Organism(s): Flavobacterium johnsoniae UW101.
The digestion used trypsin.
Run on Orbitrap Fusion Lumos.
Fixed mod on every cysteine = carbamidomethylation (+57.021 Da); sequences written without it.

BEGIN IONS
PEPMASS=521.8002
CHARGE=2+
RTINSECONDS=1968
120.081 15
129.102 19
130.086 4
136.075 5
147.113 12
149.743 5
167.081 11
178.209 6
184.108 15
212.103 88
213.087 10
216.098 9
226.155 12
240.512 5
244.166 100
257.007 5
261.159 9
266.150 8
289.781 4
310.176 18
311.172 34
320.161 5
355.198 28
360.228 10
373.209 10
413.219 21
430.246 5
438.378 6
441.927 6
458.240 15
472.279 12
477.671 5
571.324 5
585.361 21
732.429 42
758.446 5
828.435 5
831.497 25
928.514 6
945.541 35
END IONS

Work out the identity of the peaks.
imm. F at 120.081; y1-H2O at 129.102; y1-NH3 at 130.086; y1 at 147.113; a2 at 184.108; b2 at 212.103; y2-H2O at 226.155; y2 at 244.166; internal FL at 261.159; b3 at 311.172; y3-H2O at 355.198; internal VFL at 360.228; y3 at 373.209; a4 at 430.246; b4 at 458.240; y4 at 472.279; b5 at 571.324; y5 at 585.361; y6 at 732.429; y7 at 831.497; y8-NH3 at 928.514; y8 at 945.541

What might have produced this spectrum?
PNVFLVEPK
Confidence in the match: high

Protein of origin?
YD repeat protein (Fjoh_0606, A5FMC0), residues 1019 to 1027.

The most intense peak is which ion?
m/z 244.166: y2, the last 2 residues (PK), charge 1+.